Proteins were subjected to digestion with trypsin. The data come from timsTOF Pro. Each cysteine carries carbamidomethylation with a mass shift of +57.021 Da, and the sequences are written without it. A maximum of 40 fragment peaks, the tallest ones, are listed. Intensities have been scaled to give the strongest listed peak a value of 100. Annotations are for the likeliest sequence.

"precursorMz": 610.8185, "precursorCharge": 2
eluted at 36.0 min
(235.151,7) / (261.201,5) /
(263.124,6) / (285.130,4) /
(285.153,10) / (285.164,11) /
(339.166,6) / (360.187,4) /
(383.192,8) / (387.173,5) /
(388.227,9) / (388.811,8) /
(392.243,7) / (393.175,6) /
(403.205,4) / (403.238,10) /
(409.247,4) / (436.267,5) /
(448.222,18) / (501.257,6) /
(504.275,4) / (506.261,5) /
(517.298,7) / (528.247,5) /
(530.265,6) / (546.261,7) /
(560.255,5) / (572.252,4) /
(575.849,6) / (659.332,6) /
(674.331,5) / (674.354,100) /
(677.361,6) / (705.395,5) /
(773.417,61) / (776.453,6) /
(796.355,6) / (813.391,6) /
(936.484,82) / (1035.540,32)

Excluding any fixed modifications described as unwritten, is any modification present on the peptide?
No, none to report.

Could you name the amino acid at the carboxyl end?
It is lysine (K).

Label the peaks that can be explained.
y4 at 506.26 | y6 at 674.35 | y7 at 773.42 | y8 at 936.48 | y9 at 1035.54 | b3 at 285.15 | b4 at 448.22 | b5-NH3 at 530.27 | b8-NH3 at 813.39 | internal-YVP at 360.19 | internal-VPAD at 383.19 | internal-PADML at 528.25

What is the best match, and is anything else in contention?
GQVYVPADMLK
Assignment confidence: secure, 99%

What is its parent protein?
Phytoene synthase (BruAb1_0905, Q57DL4), residues 175 to 185.

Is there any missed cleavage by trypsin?
Missed cleavages: none.

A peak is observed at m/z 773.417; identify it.
At m/z 773.417 the ion is y7, which denotes the last 7 residues (VPADMLK), charge 1+.

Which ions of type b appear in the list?
b3 and b4.